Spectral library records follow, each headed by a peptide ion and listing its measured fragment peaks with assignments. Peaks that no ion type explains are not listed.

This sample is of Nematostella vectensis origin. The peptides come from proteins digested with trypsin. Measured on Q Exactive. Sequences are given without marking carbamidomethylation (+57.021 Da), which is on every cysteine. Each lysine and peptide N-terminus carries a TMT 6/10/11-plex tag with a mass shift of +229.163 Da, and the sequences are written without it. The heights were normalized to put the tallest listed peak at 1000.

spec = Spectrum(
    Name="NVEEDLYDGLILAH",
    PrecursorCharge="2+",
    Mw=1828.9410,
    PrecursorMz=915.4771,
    m_z=[110.071, 136.075, 156.076, 227.113, 230.169, 340.197, 453.274, 816.391, 911.463, 929.474, 1207.553, 1264.590, 1349.667, 1377.674, 1490.741],
    height=[332, 227, 734, 199, 1000, 146, 94, 236, 265, 228, 135, 252, 102, 201, 146],
    annotation=["H immonium", "Y immonium", "y1", "y2", "intact tag", "y3", "y4", "b5", "b6-H2O", "b6", "b8", "b9", "a10", "b10", "b11"]
)
P(correct): 0.99

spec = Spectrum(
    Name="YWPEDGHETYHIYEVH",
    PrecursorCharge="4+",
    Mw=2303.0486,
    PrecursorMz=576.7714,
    m_z=[102.055, 110.071, 111.073, 136.075, 156.077, 159.091, 167.092, 195.087, 199.107, 227.102, 230.170, 237.134, 251.150, 255.145, 293.112, 310.114, 342.130, 365.238, 366.176, 384.188, 393.233, 399.199, 531.219, 547.250, 551.317, 579.311, 648.369, 655.296, 660.335, 754.332, 805.405, 822.863, 920.432, 977.452, 1086.522, 1114.512, 1243.554, 1326.593, 1344.602],
    height=[28, 1000, 41, 101, 534, 92, 18, 31, 17, 18, 119, 21, 18, 109, 48, 21, 16, 49, 26, 19, 209, 26, 17, 69, 251, 231, 29, 16, 35, 17, 18, 22, 38, 35, 37, 30, 63, 97, 41],
    annotation=["E immonium", "H immonium", "H immonium isotope", "Y immonium", "y1", "W immonium", "GH-CO internal", "GH internal", "PE-CO internal", "PE internal", "intact tag", "y2-H2O", "HI internal", "y2", "YE internal", "DGH internal", "PED internal", "a1", "y3-H2O", "y3", "b1", "y6++", "HETY internal", "y4", "a2", "b2", "a3", "y10-H2O++", "y5", "b10++", "b4", "b11++", "b5", "b6", "a7", "b7", "b8", "b9-H2O", "b9"]
)
P(correct): 0.99

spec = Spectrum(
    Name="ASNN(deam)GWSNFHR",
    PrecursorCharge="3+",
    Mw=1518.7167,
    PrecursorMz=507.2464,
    m_z=[110.071, 112.087, 120.080, 158.092, 159.091, 175.118, 202.081, 216.112, 230.126, 230.169, 244.107, 273.211, 285.133, 287.147, 295.150, 301.206, 312.176, 360.243, 370.227, 388.238, 442.218, 459.244, 474.286, 486.208, 502.280, 556.260, 573.286, 600.282, 617.307, 642.309, 643.291, 646.333, 657.302, 660.319, 674.328, 829.371, 832.412, 846.396, 860.406, 903.418],
    height=[193, 36, 71, 37, 1000, 342, 37, 51, 21, 113, 33, 42, 33, 17, 56, 126, 113, 30, 28, 127, 18, 110, 55, 20, 249, 38, 152, 38, 206, 19, 88, 113, 22, 496, 370, 74, 37, 69, 35, 59],
    annotation=["H immonium", "R-NH3 immonium", "F immonium", "y1-NH3", "W immonium", "y1", "SN internal", "GW-CO internal", "y3++", "intact tag", "GW internal", "a1", "FH internal", "y4++", "y2-NH3", "b1", "y2", "a2", "b2-H2O", "b2", "y3-NH3", "y3", "a3", "SNFH internal", "b3", "y4-NH3", "y4", "b4-NH3", "b4", "y5-H2O", "y5-NH3", "a5", "b5-NH3", "y5", "b5", "y6-NH3", "a6", "y6", "b6", "y7"]
)
P(correct): 0.99